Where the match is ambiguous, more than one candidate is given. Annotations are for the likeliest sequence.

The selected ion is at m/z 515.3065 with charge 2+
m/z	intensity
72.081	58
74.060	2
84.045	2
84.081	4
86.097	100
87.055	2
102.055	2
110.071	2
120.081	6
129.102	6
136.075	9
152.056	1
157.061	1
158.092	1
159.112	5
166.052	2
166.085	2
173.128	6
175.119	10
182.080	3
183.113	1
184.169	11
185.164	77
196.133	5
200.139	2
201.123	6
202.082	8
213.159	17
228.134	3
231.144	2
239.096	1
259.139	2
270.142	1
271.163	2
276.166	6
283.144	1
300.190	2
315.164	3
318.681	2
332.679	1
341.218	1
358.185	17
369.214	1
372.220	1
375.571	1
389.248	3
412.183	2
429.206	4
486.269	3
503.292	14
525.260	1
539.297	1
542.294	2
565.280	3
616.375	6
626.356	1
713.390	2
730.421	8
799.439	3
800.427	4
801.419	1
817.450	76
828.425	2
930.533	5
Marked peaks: y1 175.119 | y2 276.166 | y3 389.248 | y4 503.292 | y5 616.375 | y6 730.421 | y7 817.450 | y8 930.533 | b2 213.159 | b3 300.190 | y1-17 158.092 | y2-17 259.139 | y3-17 372.220 | y4-17 486.269 | y6-17 713.390 | y7-18 799.439 | y7-17 800.427 | a2 185.164 | IS-28 internal 173.128 | IS-18 internal 183.113 | NI-28 internal 200.139 | IS internal 201.123 | SN internal 202.082 | NI internal 228.134 | ISN internal 315.164 | INI internal 341.218 | SNIN internal 429.206 | V immonium 72.081 | T immonium 74.060 | L/I immonium 86.097 | N immonium 87.055
Top hit: VISNINITR (very high)
Modifications: none; Matched intensity: 81%; Bonds covered: 8 of 8; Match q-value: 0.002; Source protein: Translation initiation factor eIF2B subunit epsilon (EIF2B5, Q13144); Taxon: Homo sapiens; Neutral mass: 1028.598 Da; Order not fixed by the main ion series: none

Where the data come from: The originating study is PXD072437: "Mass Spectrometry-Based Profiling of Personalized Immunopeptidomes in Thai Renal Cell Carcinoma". Taxon: Homo sapiens. Sample details: material: kidney tumour tissue; clinical group: renal cell carcinoma; extract: HLA class I immunopeptides (W6/32 immunoprecipitation); fraction: 1. The analysis was done without digesting the sample with a protease. MS/MS acquired on Q Exactive HF.